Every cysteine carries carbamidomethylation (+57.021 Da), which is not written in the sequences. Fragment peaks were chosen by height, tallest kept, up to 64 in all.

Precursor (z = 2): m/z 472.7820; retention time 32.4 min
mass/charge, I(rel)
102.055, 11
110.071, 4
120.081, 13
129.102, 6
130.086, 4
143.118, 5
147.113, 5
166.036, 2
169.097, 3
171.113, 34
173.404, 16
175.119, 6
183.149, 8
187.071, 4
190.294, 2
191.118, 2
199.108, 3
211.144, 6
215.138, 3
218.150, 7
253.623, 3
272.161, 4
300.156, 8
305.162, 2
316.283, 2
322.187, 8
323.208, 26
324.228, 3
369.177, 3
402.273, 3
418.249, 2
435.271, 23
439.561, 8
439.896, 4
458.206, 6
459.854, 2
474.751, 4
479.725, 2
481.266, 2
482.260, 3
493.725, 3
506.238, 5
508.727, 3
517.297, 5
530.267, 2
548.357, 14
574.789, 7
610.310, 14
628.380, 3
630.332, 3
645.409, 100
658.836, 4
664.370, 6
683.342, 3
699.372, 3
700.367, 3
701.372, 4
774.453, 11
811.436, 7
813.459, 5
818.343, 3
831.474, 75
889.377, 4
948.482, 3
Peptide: IGEPILFR [0.99]
Mods: none; Theoretical neutral mass: 943.5491 Da; Error: +0.4 ppm; Matched intensity: 67%; Bonds covered: 7 of 7; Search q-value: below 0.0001; Organism: Ferrimicrobium acidiphilum; Observed mass: 943.549 Da; Order taken from the database: none
Labelled peaks:
- y1, 175.119
- y2, 322.187
- y3, 435.271
- y4, 548.357
- y5, 645.409
- y5++, 323.208
- y6, 774.453
- y7, 831.474
- b2, 171.113
- b3, 300.156
- y2-NH3, 305.162
- y3-NH3, 418.249
- y5-NH3, 628.380
- y7-H2O, 813.459
- a2, 143.118
- a3, 272.161
- internal-PI-CO, 183.149
- internal-GE, 187.071
- internal-PI, 211.144
- internal-PIL, 324.228
- Imm-E, 102.055
- Imm-F, 120.081
Probable co-eluting peptide: TPAAQHFFDALAK, 3+, precursor 472.91. Ions: y1 147.113, b2 199.108, y2 218.150, y4 402.273, y5 517.297, y6 664.370, y7 811.436

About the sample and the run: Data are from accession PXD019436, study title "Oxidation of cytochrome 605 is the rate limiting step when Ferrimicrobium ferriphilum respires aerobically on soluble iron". Sample source (organism): Ferrimicrobium acidiphilum DSM 19497. Conditions of this sample: strain: DSM 19497; material: cells. Protease used: trypsin. Mass spectrometer: Orbitrap Fusion. Fragmentation method: HCD.